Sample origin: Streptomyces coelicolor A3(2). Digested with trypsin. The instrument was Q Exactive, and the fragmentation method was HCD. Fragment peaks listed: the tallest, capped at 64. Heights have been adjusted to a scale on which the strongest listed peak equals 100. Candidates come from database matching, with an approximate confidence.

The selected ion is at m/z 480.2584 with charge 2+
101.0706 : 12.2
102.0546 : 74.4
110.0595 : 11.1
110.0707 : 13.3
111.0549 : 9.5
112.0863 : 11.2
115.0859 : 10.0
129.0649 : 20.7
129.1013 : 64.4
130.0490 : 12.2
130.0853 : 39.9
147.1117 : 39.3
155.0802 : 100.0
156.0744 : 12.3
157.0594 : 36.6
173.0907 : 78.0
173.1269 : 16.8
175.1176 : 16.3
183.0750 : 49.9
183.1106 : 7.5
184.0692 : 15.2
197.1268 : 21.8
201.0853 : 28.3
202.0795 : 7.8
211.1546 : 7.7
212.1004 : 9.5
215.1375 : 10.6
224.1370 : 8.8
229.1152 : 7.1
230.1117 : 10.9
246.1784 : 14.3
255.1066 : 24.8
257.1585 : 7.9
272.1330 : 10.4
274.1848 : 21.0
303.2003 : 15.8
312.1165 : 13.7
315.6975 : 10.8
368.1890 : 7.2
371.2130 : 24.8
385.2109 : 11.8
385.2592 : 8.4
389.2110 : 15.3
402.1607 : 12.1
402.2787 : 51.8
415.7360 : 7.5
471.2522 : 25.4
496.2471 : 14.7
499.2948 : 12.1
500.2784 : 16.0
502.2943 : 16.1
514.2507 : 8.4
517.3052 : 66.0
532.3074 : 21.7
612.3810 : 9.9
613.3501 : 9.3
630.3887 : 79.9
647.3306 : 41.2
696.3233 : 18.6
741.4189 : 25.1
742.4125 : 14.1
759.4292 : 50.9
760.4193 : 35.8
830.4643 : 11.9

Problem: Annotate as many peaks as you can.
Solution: 147.1117 -> y1, 246.1784 -> y2, 402.2787 -> y3, 517.3052 -> y4, 630.3887 -> y5, 315.6975 -> y5 2+, 759.4292 -> y6, 830.4643 -> y7, 415.7360 -> y7 2+, 201.0853 -> b2, 129.1013 -> y1-H2O, 130.0853 -> y1-NH3, 499.2948 -> y4-H2O, 500.2784 -> y4-NH3, 612.3810 -> y5-H2O, 741.4189 -> y6-H2O, 371.2130 -> y6-H2O 2+, 183.0750 -> b2-H2O, 312.1165 -> b3-H2O, 696.3233 -> b6-H2O, 102.0546 -> a1, 173.0907 -> a2, 471.2522 -> precursor-H2O 2+, 229.1152 -> LD internal, 272.1330 -> DR internal, 112.0863 -> imm(R-NH3)

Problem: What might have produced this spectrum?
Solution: EAELDRVK (confidence 99%)

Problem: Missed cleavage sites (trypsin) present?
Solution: After R6; 1 in total.

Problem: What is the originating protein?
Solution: Polyribonucleotide nucleotidyltransferase (pnp, Q8CJQ6), residues 292 to 299.

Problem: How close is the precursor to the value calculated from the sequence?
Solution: Calculation gives m/z 480.2615, hence an error of -6.4 ppm.

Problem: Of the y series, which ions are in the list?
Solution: y1, y2, y3, y4, y5, y6 and y7.